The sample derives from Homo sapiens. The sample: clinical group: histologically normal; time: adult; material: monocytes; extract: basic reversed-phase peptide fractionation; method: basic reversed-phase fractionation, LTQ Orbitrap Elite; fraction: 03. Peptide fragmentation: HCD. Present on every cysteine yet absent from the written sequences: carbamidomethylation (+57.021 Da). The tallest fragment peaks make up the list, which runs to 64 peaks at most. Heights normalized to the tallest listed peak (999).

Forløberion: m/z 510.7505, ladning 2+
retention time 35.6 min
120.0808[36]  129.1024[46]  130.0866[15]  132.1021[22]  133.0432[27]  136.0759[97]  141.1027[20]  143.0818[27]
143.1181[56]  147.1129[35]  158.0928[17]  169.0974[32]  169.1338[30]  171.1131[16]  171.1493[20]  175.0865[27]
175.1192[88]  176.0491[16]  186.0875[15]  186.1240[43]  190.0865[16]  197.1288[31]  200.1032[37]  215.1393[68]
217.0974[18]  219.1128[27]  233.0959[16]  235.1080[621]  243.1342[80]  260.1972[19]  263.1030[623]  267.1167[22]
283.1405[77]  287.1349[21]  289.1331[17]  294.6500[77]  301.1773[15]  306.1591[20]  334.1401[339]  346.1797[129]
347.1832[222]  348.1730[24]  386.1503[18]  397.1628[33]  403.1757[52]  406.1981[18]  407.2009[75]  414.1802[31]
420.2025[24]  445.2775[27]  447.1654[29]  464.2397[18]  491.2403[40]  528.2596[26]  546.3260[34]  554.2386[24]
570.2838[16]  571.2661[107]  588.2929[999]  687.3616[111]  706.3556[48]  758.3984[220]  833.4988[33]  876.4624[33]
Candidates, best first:
1) DFAVPANMR (very strong)
Protein match: Persulfide dioxygenase ETHE1, mitochondrial (ETHE1, O95571)
Residues: 238-246
Protein's organism: Homo sapiens
Neutral mass: 1019.486 Da
Stretches of unproven order: D1-F2
What each peak is:
120.0808,imm. F
141.1027,internal PA-CO
143.1181,internal AV-CO
158.0928,y1-NH3
169.0974,internal PA
169.1338,internal VP-CO
171.1131,internal AV
175.1192,y1
186.0875,internal AN
197.1288,internal VP
219.1128,internal FA
235.1080,a2
263.1030,b2
283.1405,internal PAN
289.1331,y2-NH3
294.6500,y5 2+
306.1591,y2
334.1401,b3
403.1757,y3-NH3
414.1802,internal PANM
420.2025,y3
491.2403,y4
571.2661,y5-NH3
588.2929,y5
687.3616,y6
758.3984,y7